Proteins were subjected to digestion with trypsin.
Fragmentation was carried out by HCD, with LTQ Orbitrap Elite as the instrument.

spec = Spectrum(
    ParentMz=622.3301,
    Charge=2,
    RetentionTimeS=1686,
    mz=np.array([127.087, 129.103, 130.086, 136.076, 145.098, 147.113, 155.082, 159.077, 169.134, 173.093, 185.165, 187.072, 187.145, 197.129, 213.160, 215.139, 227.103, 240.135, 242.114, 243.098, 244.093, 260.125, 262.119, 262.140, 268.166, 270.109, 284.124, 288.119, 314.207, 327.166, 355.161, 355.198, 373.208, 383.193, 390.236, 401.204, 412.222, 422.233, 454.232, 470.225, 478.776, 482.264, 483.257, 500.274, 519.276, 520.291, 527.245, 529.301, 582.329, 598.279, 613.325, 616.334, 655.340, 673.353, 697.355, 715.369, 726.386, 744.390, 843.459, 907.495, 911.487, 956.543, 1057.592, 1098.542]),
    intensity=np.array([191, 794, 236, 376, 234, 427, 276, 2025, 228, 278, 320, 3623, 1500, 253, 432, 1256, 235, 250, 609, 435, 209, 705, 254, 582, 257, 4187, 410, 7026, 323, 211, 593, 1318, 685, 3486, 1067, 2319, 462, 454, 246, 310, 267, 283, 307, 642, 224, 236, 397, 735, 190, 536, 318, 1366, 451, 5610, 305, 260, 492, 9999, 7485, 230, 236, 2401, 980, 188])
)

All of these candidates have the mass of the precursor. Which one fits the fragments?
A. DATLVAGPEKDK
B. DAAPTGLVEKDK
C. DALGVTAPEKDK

A - DATLVAGPEKDK.

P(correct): 0.99
Peak labels: internal-GP-CO = 127.087 | y1-H2O = 129.103 | y1-NH3 = 130.086 | internal-AT-CO = 145.098 | y1 = 147.113 | internal-GP = 155.082 | a2 = 159.077 | internal-AT = 173.093 | internal-LV-CO = 185.165 | b2 = 187.072 | internal-TL-CO = 187.145 | internal-TL-H2O = 197.129 | internal-LV = 213.160 | internal-TL = 215.139 | internal-PE = 227.103 | a3 = 260.125 | y2 = 262.140 | b3-H2O = 270.109 | internal-GPE = 284.124 | b3 = 288.119 | internal-TLV = 314.207 | internal-AGPE = 355.161 | internal-PEK = 355.198 | y3-NH3 = 373.208 | b4-H2O = 383.193 | y3 = 390.236 | b4 = 401.204 | internal-GPEK = 412.222 | y8^2+ = 422.233 | internal-PEKD = 470.225 | y9^2+ = 478.776 | b5-H2O = 482.264 | b10-NH3^2+ = 483.257 | b5 = 500.274 | y4 = 519.276 | y10-H2O^2+ = 520.291 | y10^2+ = 529.301 | prec-H2O^2+ = 613.325 | y5 = 616.334 | y6-H2O = 655.340 | y6 = 673.353 | y7-H2O = 726.386 | y7 = 744.390 | y8 = 843.459 | y9 = 956.543 | y10 = 1057.592